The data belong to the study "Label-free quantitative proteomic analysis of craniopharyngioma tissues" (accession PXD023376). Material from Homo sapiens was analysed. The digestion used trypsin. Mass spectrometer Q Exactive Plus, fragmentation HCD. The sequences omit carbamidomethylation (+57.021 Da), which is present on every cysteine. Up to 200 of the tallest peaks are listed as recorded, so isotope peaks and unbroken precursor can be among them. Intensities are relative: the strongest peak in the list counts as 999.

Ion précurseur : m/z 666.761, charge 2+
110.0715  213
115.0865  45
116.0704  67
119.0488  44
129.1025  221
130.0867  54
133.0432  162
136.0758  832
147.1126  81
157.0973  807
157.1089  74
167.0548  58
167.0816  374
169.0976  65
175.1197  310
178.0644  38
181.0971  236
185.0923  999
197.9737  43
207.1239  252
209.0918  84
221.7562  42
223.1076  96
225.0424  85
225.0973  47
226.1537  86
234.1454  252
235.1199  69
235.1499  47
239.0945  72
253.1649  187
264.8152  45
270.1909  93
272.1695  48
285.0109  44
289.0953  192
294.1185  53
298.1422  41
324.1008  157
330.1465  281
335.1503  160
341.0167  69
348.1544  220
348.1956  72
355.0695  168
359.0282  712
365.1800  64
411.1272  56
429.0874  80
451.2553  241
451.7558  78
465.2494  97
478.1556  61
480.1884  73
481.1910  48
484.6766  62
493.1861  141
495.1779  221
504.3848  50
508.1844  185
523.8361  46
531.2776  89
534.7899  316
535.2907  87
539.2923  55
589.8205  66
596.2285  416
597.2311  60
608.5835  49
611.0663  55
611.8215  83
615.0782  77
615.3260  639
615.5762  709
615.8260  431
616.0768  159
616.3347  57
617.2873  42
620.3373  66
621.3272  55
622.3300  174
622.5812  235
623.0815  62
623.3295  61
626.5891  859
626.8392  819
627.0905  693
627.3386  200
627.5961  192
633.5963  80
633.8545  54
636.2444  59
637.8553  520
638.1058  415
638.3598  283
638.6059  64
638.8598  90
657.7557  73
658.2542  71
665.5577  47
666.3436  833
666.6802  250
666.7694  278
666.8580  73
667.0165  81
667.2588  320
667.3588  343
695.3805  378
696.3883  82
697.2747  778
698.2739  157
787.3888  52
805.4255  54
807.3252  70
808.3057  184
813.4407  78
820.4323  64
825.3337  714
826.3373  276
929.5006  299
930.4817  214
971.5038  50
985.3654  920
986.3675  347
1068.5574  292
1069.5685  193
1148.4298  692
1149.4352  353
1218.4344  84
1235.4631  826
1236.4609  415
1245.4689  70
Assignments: 175.12 -> y1, 335.15 -> y2, 495.18 -> y3, 596.23 -> y4, 697.27 -> y5, 825.33 -> y6, 985.37 -> y7, 493.19 -> y7++, 1148.43 -> y8, 1235.46 -> y9, 185.09 -> b2, 348.15 -> b3, 508.18 -> b4, 636.24 -> b5, 157.11 -> y1-H2O, 478.16 -> y3-NH3, 807.33 -> y6-H2O, 808.31 -> y6-NH3, 484.68 -> y7-NH3++, 1218.43 -> y9-NH3, 167.08 -> b2-H2O, 330.15 -> b3-H2O, 157.10 -> a2, 480.19 -> a4, 657.76 -> p-H2O++, 289.10 -> int. CQ, 324.10 -> int. YC, 133.04 -> Imm-C(cam), 136.08 -> Imm-Y, 481.19 -> a4 13C, 597.23 -> y4 13C, 658.25 -> p-H2O++ 13C, 698.27 -> y5 13C, 826.34 -> y6 13C, 986.37 -> y7 13C, 1149.44 -> y8 13C, 1236.46 -> y9 13C
Peptide matches:
1. PSYCQTTCCR (99%)
Modified residues: only the fixed ones; Calculated monoisotopic mass: 1331.5057 Da; Matched intensity: 42%; Species: Homo sapiens; Measured neutral mass: 1331.507 Da